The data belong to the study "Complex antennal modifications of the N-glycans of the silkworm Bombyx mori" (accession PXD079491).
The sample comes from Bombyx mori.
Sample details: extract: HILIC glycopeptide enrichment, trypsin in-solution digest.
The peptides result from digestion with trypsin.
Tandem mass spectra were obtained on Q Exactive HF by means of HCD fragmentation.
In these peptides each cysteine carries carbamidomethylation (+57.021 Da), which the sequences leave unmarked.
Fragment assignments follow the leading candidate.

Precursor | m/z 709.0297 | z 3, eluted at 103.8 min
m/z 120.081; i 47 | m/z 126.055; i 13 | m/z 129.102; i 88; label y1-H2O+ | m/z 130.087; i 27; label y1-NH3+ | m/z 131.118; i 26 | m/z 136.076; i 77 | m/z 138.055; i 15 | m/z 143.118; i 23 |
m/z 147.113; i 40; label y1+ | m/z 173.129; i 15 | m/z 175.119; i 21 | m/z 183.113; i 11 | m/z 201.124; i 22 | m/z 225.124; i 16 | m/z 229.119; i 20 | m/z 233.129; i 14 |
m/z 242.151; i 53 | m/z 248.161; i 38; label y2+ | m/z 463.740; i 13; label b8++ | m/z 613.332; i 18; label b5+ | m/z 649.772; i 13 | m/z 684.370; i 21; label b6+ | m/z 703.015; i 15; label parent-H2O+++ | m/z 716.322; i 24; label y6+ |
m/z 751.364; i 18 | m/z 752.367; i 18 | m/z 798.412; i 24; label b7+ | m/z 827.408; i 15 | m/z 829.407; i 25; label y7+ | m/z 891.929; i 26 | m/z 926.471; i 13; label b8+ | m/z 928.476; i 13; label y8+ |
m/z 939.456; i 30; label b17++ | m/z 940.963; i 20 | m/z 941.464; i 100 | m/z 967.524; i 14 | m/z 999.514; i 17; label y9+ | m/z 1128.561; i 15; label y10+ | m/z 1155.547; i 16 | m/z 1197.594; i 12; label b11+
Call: ERVEVANQAEAVLHDTDTK
ID confidence: 99%
Elemental formula: C88H145N27O34
Monoisotopic mass: 2124.0447 Da
Explained intensity: 41%
Bonds covered: 11 of 18
Protein's organism: Bombyx mori
Observed mass: 2124.067 Da